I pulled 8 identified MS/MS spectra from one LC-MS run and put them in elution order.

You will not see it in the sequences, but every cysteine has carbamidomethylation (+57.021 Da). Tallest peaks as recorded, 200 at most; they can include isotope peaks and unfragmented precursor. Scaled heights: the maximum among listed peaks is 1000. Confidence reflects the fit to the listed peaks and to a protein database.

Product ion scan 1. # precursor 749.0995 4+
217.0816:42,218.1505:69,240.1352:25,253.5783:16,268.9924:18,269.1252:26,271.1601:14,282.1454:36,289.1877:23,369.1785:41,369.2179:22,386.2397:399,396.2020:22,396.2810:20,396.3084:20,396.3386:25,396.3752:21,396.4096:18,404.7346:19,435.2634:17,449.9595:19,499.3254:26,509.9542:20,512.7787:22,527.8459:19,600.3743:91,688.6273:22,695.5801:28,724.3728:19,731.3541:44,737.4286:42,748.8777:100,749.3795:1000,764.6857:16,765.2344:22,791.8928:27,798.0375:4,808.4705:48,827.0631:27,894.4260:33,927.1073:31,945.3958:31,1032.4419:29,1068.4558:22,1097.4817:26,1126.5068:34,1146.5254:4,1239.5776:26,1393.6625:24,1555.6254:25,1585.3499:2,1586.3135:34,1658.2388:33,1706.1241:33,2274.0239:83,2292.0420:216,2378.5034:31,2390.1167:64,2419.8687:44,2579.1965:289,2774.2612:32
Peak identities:
y2+: 218.1505
y3+: 289.1877
y4+: 386.2397
y5+: 499.3254
y6+: 600.3743
y7+: 737.4286
y7++: 369.2179
y8+: 808.4705
y8++: 404.7346
y10++: 512.7787
y21+: 2292.0420
y21++: 1146.5254
y21+++: 764.6857
y23++: 1239.5776
y24+: 2579.1965
b2+: 217.0816
y21-H2O+: 2274.0239
int(PAA): 240.1352
Sequence: SEPTTSVSDENHQKQDADTDAHTIPAAK
ID confidence: 90%
Molecular formula: C122H193N37O51; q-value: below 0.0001

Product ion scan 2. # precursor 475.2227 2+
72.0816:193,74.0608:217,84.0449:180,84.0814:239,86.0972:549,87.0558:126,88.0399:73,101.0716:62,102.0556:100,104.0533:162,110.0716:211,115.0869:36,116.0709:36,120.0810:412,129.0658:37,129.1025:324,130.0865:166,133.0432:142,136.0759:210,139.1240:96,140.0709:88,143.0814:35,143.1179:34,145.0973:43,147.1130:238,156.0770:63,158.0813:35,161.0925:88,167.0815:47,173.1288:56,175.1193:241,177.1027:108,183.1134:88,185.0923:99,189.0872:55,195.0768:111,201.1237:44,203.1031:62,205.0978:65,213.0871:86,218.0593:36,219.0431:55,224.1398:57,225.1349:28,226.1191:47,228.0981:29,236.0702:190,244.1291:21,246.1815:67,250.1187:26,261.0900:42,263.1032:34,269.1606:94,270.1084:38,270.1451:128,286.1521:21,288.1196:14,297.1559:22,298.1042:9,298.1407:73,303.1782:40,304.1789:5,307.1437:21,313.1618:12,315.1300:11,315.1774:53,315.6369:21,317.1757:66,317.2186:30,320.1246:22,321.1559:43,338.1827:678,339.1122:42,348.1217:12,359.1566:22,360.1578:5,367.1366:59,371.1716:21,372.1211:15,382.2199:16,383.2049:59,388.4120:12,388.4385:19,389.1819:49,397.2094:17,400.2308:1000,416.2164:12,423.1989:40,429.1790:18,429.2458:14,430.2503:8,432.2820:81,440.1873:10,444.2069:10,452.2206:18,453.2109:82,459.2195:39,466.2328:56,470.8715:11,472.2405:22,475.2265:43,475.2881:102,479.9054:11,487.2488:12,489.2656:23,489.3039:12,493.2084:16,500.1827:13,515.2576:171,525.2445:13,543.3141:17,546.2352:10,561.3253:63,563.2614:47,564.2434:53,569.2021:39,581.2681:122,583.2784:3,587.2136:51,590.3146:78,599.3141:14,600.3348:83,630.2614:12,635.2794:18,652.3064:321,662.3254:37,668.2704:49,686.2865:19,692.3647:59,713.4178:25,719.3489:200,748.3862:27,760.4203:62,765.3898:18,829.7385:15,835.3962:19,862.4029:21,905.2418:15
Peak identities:
y1+: 175.1193
y2+: 303.1782
y3+: 400.2308
y4+: 515.2576
y5+: 662.3254
y6+: 719.3489
b3+: 288.1196
y2-NH3+: 286.1521
y3-H2O+: 382.2199
y3-NH3+: 383.2049
b2-H2O+: 213.0871
b3-H2O+: 270.1084
a1+: 102.0556
a2+: 203.1031
precursor++: 475.2265
int(GFD): 320.1246
int(FDP): 360.1578
Imm-T: 74.0608
Imm-E-H2O: 84.0449
Imm-D: 88.0399
Imm-Q: 101.0716
Imm-F: 120.0810
y2+ isotope: 304.1789
Sequence: ETGFDPQR
ID confidence: 99%
Molecular formula: C40H60N12O15; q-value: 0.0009

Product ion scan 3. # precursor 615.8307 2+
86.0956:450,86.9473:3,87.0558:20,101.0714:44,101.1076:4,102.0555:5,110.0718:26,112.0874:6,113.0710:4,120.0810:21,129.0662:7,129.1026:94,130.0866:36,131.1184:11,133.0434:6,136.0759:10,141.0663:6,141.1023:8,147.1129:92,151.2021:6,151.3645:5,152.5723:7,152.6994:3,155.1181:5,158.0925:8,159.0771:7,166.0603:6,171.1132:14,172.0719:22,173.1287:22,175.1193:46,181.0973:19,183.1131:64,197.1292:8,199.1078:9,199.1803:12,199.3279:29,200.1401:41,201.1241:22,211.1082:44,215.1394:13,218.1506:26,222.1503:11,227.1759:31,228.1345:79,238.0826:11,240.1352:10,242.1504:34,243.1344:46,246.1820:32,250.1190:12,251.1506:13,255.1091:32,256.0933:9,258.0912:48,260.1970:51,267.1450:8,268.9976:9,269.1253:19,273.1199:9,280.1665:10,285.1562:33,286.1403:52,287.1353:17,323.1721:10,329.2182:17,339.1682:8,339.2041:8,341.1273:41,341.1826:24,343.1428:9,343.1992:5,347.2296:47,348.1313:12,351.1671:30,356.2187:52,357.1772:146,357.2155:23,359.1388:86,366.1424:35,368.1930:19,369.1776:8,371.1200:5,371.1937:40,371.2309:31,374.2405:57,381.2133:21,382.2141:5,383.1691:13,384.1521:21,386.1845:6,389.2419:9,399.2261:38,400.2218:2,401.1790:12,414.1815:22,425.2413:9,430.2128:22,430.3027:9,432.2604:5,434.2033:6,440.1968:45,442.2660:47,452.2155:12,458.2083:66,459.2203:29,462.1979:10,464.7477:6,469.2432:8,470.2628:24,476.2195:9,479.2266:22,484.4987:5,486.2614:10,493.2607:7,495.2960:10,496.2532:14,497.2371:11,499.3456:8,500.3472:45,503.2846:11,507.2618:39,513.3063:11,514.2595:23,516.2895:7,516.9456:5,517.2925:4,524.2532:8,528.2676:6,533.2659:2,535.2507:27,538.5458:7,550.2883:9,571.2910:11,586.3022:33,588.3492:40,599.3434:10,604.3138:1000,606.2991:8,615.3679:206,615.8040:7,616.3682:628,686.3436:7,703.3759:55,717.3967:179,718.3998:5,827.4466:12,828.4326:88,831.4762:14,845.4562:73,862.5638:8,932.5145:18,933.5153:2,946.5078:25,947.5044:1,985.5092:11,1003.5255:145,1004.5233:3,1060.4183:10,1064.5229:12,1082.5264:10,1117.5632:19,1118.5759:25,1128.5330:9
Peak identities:
y1+: 147.1129
y2+: 246.1820
y3+: 347.2296
y4+: 507.2618
y5+: 604.3138
y6+: 717.3967
y7+: 845.4562
y8+: 946.5078
y9+: 1003.5255
y10+: 1117.5632
b2+: 228.1345
b3+: 285.1562
b5+: 514.2595
y1-H2O+: 129.1026
y1-NH3+: 130.0866
y3-H2O+: 329.2182
y5-H2O+: 586.3022
y7-H2O+: 827.4466
y7-NH3+: 828.4326
y8-H2O++: 464.7477
y9-H2O+: 985.5092
y9-H2O++: 493.2607
y10-H2O++: 550.2883
b2-NH3+: 211.1082
b3-H2O+: 267.1450
b4-H2O+: 368.1930
b4-NH3+: 369.1776
b5-H2O+: 496.2532
b5-NH3+: 497.2371
a2+: 200.1401
int(GT-H2O): 141.0663
int(GT): 159.0771
int(NG): 172.0719
int(TV-CO): 173.1287
int(TV-H2O): 183.1131
int(TV): 201.1241
int(QI): 242.1504
int(NGT-H2O): 255.1091
int(PC): 258.0912
int(GTQ-H2O): 269.1253
int(NGT): 273.1199
int(GTQ): 287.1353
int(QIP): 339.2041
int(PCT-H2O): 341.1273
int(TQI): 343.1992
int(PCT): 359.1388
int(GTQI): 400.2218
int(NGTQ): 401.1790
int(PCTV): 458.2083
Imm-L/I: 86.0956
Imm-N: 87.0558
Imm-Q: 101.0714
Imm-K: 101.1076
Imm-C(cam): 133.0434
y6+ isotope: 718.3998
y8+ isotope: 947.5044
y9+ isotope: 1004.5233
y10+ isotope: 1118.5759
Sequence: INGTQIPCTVK
ID confidence: 99%
Molecular formula: C52H91N15O17S; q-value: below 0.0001

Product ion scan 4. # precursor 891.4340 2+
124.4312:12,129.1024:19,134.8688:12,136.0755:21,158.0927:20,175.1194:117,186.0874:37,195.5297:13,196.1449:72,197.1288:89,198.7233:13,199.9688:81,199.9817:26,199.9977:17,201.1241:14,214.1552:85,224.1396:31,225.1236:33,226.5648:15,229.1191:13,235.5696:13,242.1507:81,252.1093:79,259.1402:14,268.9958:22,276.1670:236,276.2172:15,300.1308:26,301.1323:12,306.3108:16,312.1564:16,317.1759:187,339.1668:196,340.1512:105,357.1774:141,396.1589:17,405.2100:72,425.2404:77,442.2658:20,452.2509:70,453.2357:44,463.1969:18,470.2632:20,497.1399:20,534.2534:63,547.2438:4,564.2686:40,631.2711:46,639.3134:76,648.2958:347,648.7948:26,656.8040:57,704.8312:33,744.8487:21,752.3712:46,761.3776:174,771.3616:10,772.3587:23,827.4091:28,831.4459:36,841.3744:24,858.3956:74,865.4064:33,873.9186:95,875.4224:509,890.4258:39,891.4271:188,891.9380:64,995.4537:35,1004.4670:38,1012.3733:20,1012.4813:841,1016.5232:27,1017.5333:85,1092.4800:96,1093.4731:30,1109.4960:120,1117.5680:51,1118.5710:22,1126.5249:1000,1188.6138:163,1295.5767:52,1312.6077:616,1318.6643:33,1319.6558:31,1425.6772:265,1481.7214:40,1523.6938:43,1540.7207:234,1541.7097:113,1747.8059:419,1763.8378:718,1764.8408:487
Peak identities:
y1+: 175.1194
y2+: 276.1670
y3+: 405.2100
y4+: 534.2534
y5+: 648.2958
y6+: 761.3776
y7+: 875.4224
y8+: 1012.4813
y9+: 1126.5249
y10+: 1312.6077
y10++: 656.8040
y11+: 1425.6772
y12+: 1540.7207
y13++: 827.4091
b2+: 242.1507
b3+: 357.1774
b4+: 470.2632
y1-NH3+: 158.0927
y2-NH3+: 259.1402
y5-NH3+: 631.2711
y7-NH3+: 858.3956
y8-NH3+: 995.4537
y9-NH3+: 1109.4960
y10-NH3+: 1295.5767
y11-NH3++: 704.8312
y12-NH3+: 1523.6938
b2-H2O+: 224.1396
b2-NH3+: 225.1236
b3-H2O+: 339.1668
b3-NH3+: 340.1512
b4-H2O+: 452.2509
b4-NH3+: 453.2357
b5-NH3+: 639.3134
b6-H2O+: 752.3712
b8-NH3+: 1004.4670
b12-H2O++: 744.8487
a2+: 214.1552
a4+: 442.2658
precursor++: 891.4271
int(LD-CO): 201.1241
int(LD): 229.1191
int(NH): 252.1093
int(WN): 301.1323
Sequence: QLDLWNHNINEETR
ID confidence: 99%
Molecular formula: C76H116N24O26; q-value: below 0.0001

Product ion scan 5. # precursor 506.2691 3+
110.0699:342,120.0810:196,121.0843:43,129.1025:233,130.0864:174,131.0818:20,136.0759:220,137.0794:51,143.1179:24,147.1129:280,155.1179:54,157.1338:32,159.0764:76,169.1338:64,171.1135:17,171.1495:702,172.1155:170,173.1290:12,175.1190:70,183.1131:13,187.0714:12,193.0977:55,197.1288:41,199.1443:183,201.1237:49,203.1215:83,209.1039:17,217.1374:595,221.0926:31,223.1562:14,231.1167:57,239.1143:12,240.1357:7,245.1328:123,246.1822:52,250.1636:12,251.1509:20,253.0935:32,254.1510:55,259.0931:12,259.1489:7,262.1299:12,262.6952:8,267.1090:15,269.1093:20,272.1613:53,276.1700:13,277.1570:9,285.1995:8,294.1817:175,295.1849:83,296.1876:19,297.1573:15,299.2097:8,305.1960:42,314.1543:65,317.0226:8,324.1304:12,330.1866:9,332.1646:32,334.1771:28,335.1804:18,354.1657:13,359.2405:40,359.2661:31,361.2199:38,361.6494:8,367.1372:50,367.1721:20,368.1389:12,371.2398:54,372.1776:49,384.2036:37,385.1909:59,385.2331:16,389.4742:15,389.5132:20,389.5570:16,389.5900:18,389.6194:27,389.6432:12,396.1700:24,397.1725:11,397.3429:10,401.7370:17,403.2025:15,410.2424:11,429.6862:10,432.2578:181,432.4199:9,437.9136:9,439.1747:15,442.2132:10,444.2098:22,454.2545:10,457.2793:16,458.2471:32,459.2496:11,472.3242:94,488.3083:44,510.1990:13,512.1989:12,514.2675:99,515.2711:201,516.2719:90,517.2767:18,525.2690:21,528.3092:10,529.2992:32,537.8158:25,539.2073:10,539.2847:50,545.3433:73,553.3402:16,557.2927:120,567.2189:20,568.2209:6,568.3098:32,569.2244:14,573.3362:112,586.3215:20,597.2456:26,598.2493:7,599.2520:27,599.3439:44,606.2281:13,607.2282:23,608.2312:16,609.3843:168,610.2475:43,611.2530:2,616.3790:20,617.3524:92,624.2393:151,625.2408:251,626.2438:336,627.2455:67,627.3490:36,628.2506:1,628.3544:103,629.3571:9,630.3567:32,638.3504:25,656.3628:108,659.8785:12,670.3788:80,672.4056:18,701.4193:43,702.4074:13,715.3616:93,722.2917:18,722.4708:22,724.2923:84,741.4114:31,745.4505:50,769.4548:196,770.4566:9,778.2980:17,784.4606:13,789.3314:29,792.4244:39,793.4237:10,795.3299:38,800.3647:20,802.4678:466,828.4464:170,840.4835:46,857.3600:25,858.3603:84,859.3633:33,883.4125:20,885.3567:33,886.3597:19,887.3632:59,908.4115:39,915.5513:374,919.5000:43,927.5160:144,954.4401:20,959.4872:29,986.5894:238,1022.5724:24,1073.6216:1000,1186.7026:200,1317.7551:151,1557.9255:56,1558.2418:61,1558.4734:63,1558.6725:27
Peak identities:
y1+: 175.1190
y3+: 359.2405
y4+: 472.3242
y5+: 609.3843
y5++: 305.1960
y6+: 722.4708
y9+: 1022.5724
b2+: 267.1090
b5+: 610.2475
b6+: 724.2923
b7+: 795.3299
b8+: 908.4115
b7-NH3+: 778.2980
a2+: 239.1143
Imm-H: 110.0699
b5+ isotope: 611.2530
Sequence: HEDLDNALHILAR
ID confidence: 90%
Molecular formula: C65H105N21O21; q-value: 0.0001

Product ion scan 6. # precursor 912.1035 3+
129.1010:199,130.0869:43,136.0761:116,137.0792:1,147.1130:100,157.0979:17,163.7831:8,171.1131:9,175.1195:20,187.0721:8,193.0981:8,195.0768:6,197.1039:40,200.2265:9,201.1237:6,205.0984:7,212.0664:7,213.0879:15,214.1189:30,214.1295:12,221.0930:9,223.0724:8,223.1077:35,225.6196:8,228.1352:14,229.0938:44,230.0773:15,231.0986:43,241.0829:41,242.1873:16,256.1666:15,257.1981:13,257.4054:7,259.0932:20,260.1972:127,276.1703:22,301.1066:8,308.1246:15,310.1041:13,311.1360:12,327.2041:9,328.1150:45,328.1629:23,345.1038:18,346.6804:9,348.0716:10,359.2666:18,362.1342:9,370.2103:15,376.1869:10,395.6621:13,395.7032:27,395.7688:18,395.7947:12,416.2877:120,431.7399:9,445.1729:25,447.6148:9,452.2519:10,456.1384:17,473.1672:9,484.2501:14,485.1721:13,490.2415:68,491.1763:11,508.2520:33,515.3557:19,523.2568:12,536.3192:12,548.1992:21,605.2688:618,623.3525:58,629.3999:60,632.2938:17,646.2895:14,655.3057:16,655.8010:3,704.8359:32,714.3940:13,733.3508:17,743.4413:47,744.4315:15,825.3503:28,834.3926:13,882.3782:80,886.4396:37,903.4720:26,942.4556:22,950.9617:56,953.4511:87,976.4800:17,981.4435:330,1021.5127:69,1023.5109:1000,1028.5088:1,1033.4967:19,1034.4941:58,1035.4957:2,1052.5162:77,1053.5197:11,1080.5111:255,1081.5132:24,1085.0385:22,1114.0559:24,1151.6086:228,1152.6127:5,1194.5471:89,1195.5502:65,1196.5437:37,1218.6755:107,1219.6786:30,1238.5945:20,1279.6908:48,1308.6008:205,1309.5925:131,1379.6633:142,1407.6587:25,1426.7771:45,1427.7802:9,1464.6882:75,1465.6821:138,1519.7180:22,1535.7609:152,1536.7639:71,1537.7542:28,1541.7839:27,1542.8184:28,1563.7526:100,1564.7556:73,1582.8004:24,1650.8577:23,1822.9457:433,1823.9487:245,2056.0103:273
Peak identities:
y1+: 175.1195
y2+: 276.1703
y4+: 536.3192
y5+: 623.3525
y9+: 1023.5109
y10+: 1151.6086
y11+: 1279.6908
y12+: 1426.7771
y13+: 1541.7839
y18+: 2056.0103
y18++: 1028.5088
y19++: 1085.0385
y22++: 1238.5945
b2+: 259.0932
b2-H2O+: 241.0829
b3-H2O+: 328.1150
b4-H2O+: 491.1763
b5-H2O+: 548.1992
a2+: 231.0986
int(GLG): 228.1352
int(SYG): 308.1246
int(GLGV): 327.2041
int(NDD): 345.1038
Imm-Y: 136.0761
Imm-Y isotope: 137.0792
y10+ isotope: 1152.6127
y12+ isotope: 1427.7802
Sequence: EESYGLGVENDDFKKPSSESFITR
ID confidence: 99%
Molecular formula: C119H180N30O44; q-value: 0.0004

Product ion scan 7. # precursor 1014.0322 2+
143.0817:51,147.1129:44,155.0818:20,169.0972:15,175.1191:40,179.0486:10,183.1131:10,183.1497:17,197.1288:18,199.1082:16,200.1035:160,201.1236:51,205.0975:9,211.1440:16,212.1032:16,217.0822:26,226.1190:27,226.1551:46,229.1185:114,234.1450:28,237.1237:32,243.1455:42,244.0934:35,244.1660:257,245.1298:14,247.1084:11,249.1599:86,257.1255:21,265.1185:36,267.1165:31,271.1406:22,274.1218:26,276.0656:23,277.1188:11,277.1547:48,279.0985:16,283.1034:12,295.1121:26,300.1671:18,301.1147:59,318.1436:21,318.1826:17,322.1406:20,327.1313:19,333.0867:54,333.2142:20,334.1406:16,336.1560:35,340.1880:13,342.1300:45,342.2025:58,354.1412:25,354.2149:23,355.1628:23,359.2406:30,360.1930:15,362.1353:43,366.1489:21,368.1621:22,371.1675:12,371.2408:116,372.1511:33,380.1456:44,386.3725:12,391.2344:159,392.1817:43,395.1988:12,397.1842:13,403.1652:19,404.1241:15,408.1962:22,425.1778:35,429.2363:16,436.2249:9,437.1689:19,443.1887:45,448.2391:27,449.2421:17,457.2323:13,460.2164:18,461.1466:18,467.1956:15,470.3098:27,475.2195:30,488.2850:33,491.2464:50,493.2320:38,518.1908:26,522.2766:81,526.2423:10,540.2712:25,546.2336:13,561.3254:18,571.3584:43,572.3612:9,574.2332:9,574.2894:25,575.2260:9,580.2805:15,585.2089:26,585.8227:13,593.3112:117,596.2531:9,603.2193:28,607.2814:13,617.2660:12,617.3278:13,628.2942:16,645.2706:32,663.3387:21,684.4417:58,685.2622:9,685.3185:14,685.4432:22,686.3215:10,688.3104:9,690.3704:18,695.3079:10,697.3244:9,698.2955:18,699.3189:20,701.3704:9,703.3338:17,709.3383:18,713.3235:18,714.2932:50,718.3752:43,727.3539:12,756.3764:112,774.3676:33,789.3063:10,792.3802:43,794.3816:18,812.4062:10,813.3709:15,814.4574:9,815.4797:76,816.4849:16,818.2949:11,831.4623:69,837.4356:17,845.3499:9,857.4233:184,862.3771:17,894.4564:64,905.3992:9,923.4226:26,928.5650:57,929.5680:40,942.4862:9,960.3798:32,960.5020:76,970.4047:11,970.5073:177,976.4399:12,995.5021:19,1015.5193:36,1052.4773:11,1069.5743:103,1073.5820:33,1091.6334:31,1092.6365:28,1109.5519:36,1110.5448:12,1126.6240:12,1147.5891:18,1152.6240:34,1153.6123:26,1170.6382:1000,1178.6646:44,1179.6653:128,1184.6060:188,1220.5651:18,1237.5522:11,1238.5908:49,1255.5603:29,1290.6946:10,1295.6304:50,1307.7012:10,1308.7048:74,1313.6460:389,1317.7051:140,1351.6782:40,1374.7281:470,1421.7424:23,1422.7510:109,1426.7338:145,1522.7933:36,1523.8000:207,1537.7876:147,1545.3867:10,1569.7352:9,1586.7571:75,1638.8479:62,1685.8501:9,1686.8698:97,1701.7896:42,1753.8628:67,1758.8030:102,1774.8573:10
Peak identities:
y1+: 175.1191
y3+: 371.2408
y4+: 470.3098
y5+: 571.3584
y6+: 684.4417
y7+: 815.4797
y8+: 928.5650
y9+: 1091.6334
y10+: 1178.6646
y11+: 1307.7012
y12+: 1421.7424
y13+: 1522.7933
y14+: 1685.8501
b2+: 229.1185
b3+: 342.2025
b15+: 1753.8628
y3-NH3+: 354.2149
b6-NH3+: 703.3338
a2+: 201.1236
y5+ isotope: 572.3612
y6+ isotope: 685.4432
y7+ isotope: 816.4849
y8+ isotope: 929.5680
y9+ isotope: 1092.6365
Sequence: DLLYTNESYLMLTVPVR
ID confidence: 90%
Molecular formula: C92H147N21O28S; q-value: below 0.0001
Looks chimeric with: AAGAGDCIEDVLTYAMFPK, charge 2, m/z 1014.98; its peaks: b2+ 143.0817, y1+ 147.1129, b3+ 200.1035, y2+ 244.1660, b4+ 271.1406, y3+ 391.2344, b6+ 443.1887, y4+ 522.2766, y5+ 593.3112, b7+ 603.2193, y6+ 756.3764, b9+ 845.3499, y7+ 857.4233, b10+ 960.3798, y8+ 970.5073, y9+ 1069.5743, y10+ 1184.6060, y11+ 1313.6460, y12+ 1426.7338, y13+ 1586.7571, y14+ 1701.7896, y15+ 1758.8030

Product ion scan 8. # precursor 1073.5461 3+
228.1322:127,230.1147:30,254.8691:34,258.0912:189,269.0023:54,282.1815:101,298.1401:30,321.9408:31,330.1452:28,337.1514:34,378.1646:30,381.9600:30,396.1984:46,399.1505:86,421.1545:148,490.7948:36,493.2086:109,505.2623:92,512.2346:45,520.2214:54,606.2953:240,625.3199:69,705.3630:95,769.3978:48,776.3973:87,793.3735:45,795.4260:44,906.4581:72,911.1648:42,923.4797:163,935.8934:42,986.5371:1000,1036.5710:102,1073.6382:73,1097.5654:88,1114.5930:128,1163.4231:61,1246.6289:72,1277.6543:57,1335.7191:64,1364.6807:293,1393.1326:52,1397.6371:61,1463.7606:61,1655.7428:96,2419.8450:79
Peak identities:
y4+: 493.2086
y5+: 606.2953
y6+: 705.3630
y7+: 776.3973
y9+: 986.5371
y10+: 1114.5930
y11+: 1277.6543
y12+: 1364.6807
y13+: 1463.7606
b9+: 923.4797
b10+: 1036.5710
b13+: 1335.7191
y10-NH3+: 1097.5654
b8-NH3+: 793.3735
b9-NH3+: 906.4581
int(PC): 258.0912
int(PLA): 282.1815
int(AEP): 298.1401
int(PGDE): 399.1505
int(PCY): 421.1545
int(PGDEI): 512.2346
int(PCYV): 520.2214
int(PGDEII): 625.3199
Sequence: AILNPGDEIIVAEPCYVSYQPLAVLCDAK
ID confidence: 90%
Molecular formula: C144H228N34O45S2; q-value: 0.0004

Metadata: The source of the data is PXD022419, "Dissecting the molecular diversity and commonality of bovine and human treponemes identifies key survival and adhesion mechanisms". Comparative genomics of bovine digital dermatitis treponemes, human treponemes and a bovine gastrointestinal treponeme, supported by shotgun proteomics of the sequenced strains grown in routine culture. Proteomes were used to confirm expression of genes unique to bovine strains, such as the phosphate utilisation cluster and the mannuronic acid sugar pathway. Sample details: organism: Treponema phagedenis; material: cell pellet. enzyme=trypsin. Instrument of acquisition: Q Exactive.